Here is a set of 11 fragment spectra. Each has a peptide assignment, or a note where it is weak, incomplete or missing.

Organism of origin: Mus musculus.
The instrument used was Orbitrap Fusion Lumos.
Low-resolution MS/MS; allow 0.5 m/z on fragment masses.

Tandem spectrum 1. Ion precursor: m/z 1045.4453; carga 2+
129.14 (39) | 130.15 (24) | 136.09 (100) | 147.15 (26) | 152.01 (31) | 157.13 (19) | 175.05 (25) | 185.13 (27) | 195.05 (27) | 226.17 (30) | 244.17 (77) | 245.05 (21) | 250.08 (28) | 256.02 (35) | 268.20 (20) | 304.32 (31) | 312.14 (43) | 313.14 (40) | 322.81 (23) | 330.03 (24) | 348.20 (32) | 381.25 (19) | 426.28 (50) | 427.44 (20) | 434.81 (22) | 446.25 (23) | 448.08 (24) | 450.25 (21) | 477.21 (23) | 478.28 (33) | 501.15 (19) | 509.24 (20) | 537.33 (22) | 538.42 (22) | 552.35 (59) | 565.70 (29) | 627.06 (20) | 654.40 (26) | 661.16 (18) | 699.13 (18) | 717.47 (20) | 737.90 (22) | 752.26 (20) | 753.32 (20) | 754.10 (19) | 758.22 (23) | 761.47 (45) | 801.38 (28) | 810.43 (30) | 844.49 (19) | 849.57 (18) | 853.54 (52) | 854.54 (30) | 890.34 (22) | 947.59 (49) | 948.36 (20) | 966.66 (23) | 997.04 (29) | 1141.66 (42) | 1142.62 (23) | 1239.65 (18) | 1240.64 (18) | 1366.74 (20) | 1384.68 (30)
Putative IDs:
* STPSHGSVS(+79.97)SLNSTGSLS(+79.97)PK: unlikely
* STPSHGSVSS(+79.97)LNSTGSLS(+79.97)PK: unlikely
* STPSHGSVSSLNSTGS(+79.97)LS(+79.97)PK: unlikely
* STPSHGSVSSLNS(+79.97)TGSLS(+79.97)PK: unlikely
Positional isomers that this scan does not fully resolve.
Explained peaks for the first candidate: {"147.15": "y1", "244.17": "y2", "654.40": "b7", "129.14": "y1-H2O", "226.17": "y2-H2O", "426.28": "y4-H3PO4", "752.26": "y7-NH3", "758.22": "y8-H3PO4", "1239.65": "y12-H3PO4", "810.43": "y16-H3PO4^2+", "268.20": "b3-H2O", "427.44": "y4-H3PO4 iso1"}

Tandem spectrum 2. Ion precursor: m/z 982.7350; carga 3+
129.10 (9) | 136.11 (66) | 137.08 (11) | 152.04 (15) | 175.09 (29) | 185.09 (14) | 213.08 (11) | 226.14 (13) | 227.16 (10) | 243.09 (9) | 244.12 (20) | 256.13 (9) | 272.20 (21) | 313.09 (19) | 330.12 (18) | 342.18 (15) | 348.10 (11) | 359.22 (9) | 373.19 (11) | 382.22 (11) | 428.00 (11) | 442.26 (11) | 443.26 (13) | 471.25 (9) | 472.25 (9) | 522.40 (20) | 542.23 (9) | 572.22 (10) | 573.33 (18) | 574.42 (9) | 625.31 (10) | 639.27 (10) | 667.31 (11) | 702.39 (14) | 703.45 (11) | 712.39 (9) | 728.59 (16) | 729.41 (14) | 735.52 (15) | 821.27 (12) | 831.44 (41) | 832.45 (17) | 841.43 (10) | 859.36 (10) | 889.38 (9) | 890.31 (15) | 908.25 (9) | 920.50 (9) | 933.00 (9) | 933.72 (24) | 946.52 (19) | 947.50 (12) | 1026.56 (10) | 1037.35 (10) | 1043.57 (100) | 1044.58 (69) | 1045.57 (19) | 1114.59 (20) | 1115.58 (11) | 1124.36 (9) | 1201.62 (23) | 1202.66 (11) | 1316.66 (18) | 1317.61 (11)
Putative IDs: none found

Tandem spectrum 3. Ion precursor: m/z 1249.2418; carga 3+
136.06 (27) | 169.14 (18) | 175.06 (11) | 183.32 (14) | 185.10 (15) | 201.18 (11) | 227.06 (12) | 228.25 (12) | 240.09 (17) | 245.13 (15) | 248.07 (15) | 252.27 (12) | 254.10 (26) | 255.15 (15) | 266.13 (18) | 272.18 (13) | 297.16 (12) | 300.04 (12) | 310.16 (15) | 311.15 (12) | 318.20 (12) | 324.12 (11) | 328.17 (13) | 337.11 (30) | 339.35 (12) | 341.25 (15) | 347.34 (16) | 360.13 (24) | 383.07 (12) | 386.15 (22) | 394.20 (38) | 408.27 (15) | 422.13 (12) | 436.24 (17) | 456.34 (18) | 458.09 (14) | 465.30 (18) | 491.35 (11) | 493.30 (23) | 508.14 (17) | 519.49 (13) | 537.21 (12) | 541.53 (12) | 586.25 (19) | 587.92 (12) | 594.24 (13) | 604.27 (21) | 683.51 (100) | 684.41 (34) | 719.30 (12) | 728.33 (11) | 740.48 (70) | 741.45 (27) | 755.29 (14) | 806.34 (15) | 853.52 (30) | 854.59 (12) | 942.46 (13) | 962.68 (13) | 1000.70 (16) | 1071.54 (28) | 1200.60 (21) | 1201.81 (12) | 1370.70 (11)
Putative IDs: no peptide assigned

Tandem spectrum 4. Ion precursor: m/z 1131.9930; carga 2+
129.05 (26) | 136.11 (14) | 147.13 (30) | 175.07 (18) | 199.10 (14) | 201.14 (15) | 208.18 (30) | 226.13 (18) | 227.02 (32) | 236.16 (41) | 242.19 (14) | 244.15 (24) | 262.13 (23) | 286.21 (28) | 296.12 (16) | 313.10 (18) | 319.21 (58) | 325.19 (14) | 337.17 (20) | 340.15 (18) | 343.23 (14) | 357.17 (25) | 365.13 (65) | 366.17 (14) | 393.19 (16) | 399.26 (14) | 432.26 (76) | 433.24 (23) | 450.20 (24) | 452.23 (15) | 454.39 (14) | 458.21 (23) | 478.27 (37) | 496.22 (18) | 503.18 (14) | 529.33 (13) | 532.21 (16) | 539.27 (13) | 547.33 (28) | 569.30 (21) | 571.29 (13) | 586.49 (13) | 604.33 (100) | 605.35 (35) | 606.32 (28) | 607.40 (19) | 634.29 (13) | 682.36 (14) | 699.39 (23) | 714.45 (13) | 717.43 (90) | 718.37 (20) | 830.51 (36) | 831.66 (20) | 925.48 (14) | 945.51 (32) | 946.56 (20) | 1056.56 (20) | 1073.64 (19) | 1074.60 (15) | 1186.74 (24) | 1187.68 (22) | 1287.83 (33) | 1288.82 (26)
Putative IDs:
* SSS(+79.97)S(+79.97)PELQTLQDILGDLGDK: possible
* S(+79.97)SSS(+79.97)PELQTLQDILGDLGDK: unlikely
* SS(+79.97)SS(+79.97)PELQTLQDILGDLGDK: unlikely
* SSSS(+79.97)PELQT(+79.97)LQDILGDLGDK: unlikely
Positional isomers that this scan does not fully resolve.
Explained peaks for the first candidate: {"262.13": "y2", "319.21": "y3", "432.26": "y4", "547.33": "y5", "604.33": "y6", "717.43": "y7", "830.51": "y8", "945.51": "y9", "1073.64": "y10", "1186.74": "y11", "1287.83": "y12", "175.07": "b2", "129.05": "y1-H2O", "529.33": "y5-H2O", "1056.56": "y10-NH3", "244.15": "b3-H3PO4", "147.13": "y1 or a2", "699.39": "y7-H2O or y13-H2O^2+", "433.24": "y4 iso1", "605.35": "y6 iso1", "718.37": "y7 iso1", "831.66": "y8 iso1", "946.56": "y9 iso1", "1074.60": "y10 iso1", "1187.68": "y11 iso1", "1288.82": "y12 iso1"}

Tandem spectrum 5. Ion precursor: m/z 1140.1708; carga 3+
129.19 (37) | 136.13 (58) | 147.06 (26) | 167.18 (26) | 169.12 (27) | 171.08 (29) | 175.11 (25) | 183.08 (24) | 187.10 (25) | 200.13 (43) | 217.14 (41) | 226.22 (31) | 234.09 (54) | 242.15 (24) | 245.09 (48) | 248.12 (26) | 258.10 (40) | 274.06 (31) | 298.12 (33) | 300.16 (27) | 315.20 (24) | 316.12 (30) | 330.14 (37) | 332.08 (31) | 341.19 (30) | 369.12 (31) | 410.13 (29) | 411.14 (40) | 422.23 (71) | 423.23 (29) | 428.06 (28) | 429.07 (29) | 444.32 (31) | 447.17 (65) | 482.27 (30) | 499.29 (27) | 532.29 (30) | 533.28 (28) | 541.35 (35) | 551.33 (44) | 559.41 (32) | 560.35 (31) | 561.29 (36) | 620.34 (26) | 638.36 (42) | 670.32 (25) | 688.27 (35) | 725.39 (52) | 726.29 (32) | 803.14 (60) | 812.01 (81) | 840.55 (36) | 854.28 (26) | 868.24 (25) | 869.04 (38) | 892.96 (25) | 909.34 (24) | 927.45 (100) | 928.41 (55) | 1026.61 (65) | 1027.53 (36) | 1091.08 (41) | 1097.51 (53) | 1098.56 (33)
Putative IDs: no peptide assigned

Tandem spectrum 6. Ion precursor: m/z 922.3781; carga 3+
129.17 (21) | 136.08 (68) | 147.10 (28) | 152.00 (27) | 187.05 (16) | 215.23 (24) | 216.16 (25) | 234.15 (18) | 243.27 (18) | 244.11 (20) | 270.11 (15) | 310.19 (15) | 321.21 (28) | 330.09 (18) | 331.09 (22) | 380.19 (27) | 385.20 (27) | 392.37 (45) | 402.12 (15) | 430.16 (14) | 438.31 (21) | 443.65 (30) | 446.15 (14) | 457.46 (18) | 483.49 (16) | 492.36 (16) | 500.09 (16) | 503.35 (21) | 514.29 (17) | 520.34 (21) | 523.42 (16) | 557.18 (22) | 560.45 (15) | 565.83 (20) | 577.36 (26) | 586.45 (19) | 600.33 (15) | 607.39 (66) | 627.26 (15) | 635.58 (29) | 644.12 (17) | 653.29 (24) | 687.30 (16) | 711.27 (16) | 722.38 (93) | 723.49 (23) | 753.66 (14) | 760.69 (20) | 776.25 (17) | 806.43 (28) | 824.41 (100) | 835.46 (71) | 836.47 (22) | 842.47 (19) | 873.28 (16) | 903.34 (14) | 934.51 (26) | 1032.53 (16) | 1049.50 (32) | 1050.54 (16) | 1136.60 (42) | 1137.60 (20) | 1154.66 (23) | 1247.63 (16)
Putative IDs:
* LEHS(+79.97)KESQES(+79.97)ADQSDVIDSQASSK: unlikely
* LEHS(+79.97)KES(+79.97)QESADQSDVIDSQASSK: unlikely
* LEHSKES(+79.97)QES(+79.97)ADQSDVIDSQASSK: unlikely
* LEHS(+79.97)KESQESADQS(+79.97)DVIDSQASSK: unlikely
Positional isomers that this scan does not fully resolve.
Explained peaks for the first candidate: {"147.10": "y1", "234.15": "y2", "321.21": "y3", "392.37": "y4", "520.34": "y5", "607.39": "y6", "722.38": "y7", "835.46": "y8", "934.51": "y9", "1049.50": "y10", "1136.60": "y11", "243.27": "b2", "380.19": "b3", "446.15": "b7^2+", "129.17": "y1-H2O", "216.16": "y2-H2O", "1032.53": "y10-NH3", "1247.63": "y12-NH3", "577.36": "b5-H3PO4", "806.43": "b13-H2O^2+", "215.23": "a2", "723.49": "y7 iso1", "836.47": "y8 iso1", "1137.60": "y11 iso1"}

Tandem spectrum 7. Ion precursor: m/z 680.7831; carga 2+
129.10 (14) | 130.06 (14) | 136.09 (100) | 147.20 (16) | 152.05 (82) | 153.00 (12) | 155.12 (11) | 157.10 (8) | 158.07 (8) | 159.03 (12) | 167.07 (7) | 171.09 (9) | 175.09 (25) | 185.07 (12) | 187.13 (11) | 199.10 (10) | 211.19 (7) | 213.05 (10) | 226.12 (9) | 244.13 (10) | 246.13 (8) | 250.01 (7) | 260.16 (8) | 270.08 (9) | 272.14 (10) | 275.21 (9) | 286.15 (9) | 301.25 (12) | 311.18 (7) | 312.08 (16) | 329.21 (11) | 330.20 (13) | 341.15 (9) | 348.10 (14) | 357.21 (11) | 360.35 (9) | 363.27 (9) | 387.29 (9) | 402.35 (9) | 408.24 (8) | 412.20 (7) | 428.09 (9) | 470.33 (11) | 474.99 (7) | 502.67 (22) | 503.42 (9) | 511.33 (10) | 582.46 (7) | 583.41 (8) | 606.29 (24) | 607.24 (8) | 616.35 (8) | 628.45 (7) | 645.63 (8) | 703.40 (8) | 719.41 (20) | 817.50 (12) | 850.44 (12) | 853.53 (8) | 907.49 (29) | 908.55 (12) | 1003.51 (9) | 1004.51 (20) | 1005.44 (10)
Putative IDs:
* (-17.03)-QTGSPGMIY(+79.97)STR: confident
Explained peaks: {"175.09": "y1", "363.27": "y3", "606.29": "y4", "719.41": "y5", "850.44": "y6", "907.49": "y7", "1004.51": "y8", "213.05": "b2", "270.08": "b3", "357.21": "b4", "511.33": "b6", "157.10": "y1-H2O", "185.07": "a2", "329.21": "a4", "607.24": "y4 iso1", "908.55": "y7 iso1", "1005.44": "y8 iso1"}

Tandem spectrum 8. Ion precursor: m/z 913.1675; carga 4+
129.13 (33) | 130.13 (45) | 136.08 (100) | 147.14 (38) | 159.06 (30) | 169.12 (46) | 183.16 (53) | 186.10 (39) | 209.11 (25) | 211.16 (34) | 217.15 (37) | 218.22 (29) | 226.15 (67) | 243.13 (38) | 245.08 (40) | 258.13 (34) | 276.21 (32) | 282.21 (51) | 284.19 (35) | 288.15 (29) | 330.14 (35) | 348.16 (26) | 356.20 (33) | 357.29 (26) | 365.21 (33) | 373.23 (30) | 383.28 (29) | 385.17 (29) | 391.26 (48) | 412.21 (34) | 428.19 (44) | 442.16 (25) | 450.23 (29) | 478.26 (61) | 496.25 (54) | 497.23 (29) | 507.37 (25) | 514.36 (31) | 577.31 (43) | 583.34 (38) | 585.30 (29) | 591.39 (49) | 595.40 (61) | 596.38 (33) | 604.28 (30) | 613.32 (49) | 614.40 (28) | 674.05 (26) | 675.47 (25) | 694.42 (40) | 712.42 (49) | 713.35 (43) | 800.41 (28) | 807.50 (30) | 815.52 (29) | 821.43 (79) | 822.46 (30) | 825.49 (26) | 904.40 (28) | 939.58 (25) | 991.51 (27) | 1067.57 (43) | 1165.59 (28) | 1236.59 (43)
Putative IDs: no reliable match

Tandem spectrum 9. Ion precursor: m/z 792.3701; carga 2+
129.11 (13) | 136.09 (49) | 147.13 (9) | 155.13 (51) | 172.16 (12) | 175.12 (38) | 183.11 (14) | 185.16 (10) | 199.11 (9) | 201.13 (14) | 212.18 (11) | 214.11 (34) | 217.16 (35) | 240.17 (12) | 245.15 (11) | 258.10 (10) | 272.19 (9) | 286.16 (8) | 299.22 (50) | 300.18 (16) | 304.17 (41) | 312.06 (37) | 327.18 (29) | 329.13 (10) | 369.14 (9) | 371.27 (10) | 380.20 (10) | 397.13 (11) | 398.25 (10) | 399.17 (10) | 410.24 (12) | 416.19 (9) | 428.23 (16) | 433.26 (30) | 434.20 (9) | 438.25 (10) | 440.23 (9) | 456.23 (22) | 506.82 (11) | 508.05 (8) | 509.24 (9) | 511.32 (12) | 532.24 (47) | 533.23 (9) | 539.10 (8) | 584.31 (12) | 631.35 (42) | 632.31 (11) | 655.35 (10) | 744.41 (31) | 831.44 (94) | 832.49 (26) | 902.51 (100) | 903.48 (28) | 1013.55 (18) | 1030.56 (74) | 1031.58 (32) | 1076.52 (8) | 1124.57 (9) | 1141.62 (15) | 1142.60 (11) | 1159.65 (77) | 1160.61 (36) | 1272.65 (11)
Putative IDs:
* SGS(+79.97)IEQASLVVEER: possible
* S(+79.97)GSIEQASLVVEER: unlikely
Positional isomers that this scan does not fully resolve.
Explained peaks for the first candidate: {"175.12": "y1", "304.17": "y2", "433.26": "y3", "532.24": "y4", "631.35": "y5", "744.41": "y6", "831.44": "y7", "902.51": "y8", "1030.56": "y9", "1159.65": "y10", "1272.65": "y11", "312.06": "b3", "286.16": "y2-H2O", "1013.55": "y9-NH3", "1141.62": "y10-H2O", "214.11": "b3-H3PO4", "327.18": "b4-H3PO4", "456.23": "b5-H3PO4", "584.31": "b6-H3PO4", "655.35": "b7-H3PO4", "397.13": "a4", "416.19": "y3-NH3 or y7^2+", "434.20": "y3 iso1", "533.23": "y4 iso1", "632.31": "y5 iso1", "832.49": "y7 iso1", "903.48": "y8 iso1", "1031.58": "y9 iso1", "1160.61": "y10 iso1"}

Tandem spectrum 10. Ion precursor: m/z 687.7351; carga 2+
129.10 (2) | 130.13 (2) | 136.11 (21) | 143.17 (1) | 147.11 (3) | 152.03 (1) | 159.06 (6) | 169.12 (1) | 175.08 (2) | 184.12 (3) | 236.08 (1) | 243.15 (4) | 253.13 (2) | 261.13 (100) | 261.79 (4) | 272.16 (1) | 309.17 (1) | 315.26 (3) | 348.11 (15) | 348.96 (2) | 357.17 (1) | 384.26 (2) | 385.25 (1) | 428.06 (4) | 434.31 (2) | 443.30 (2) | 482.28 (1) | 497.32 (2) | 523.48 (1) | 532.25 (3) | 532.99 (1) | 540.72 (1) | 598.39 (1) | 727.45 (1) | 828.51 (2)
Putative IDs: not identified

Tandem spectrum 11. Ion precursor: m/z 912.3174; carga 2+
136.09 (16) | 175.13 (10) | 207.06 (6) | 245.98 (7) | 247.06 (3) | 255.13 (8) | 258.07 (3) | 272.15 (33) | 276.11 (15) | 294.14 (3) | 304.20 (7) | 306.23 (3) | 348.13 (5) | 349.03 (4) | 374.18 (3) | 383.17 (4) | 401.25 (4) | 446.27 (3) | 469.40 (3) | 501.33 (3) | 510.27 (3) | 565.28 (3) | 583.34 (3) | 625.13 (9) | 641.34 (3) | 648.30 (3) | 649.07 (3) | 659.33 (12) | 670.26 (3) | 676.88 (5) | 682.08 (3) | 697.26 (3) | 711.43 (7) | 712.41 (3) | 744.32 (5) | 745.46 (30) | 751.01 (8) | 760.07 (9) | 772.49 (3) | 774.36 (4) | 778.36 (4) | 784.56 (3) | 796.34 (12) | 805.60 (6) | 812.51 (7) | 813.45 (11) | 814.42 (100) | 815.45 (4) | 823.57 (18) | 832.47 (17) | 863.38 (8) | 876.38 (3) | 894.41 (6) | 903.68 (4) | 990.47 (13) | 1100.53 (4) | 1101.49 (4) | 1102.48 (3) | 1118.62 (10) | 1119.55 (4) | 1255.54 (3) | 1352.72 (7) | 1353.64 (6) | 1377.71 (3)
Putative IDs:
* HS(+79.97)S(+79.97)PHQSEDEEEPR: confident
Explained peaks: {"175.13": "y1", "272.15": "y2", "401.25": "y3", "659.33": "y5", "774.36": "y6", "990.47": "y8", "1118.62": "y9", "1255.54": "y10", "1352.72": "y11", "676.88": "y11^2+", "255.13": "y2-NH3", "383.17": "y3-H2O", "641.34": "y5-H2O", "1100.53": "y9-H2O", "1101.49": "y9-NH3", "711.43": "y12-H3PO4^2+", "207.06": "b2-H3PO4", "374.18": "b3-H3PO4", "823.57": "b7-H3PO4", "863.38": "precursor-H3PO4^2+", "1102.48": "y9-NH3 iso1", "1119.55": "y9 iso1", "1353.64": "y11 iso1"}